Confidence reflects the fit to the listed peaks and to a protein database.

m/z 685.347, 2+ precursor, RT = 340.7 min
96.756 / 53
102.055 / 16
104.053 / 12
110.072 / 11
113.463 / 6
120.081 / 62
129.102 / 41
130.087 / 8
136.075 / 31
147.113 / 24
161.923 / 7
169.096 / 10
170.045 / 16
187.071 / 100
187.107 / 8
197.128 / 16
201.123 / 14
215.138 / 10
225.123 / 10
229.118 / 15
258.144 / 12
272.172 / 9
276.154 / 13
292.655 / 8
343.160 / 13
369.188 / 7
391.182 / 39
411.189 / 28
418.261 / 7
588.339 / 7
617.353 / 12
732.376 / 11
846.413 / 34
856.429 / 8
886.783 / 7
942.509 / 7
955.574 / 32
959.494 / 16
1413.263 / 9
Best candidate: (pyro)-QLGEINDLLDEK, 0.99
PTMs: cyclisation to pyroglutamate on the N-terminus | Calculated monoisotopic mass: 1368.6773 Da | Bonds covered: 8 of 11 | Protein: Tropomyosin (TRIADDRAFT_51860, B3RL32) | Observed mass: 1368.679 Da
Identified fragments: [(102.055, "Imm-E"), (129.102, "y(1)-H2O"), (130.087, "y(1)-NH3"), (147.113, "y(1)"), (197.128, "a(2)"), (225.123, "b(2)"), (258.144, "y(2)-H2O"), (276.154, "y(2)"), (343.160, "int IND"), (391.182, "y(3)"), (411.189, "b(4)"), (617.353, "y(5)"), (732.376, "y(6)"), (846.413, "y(7)"), (959.494, "y(8)")]

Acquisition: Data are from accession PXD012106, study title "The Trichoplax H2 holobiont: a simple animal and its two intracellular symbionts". The sample is from Trichoplax sp. H2. Enzyme: trypsin. Recorded with HCD fragmentation (instrument: Q Exactive).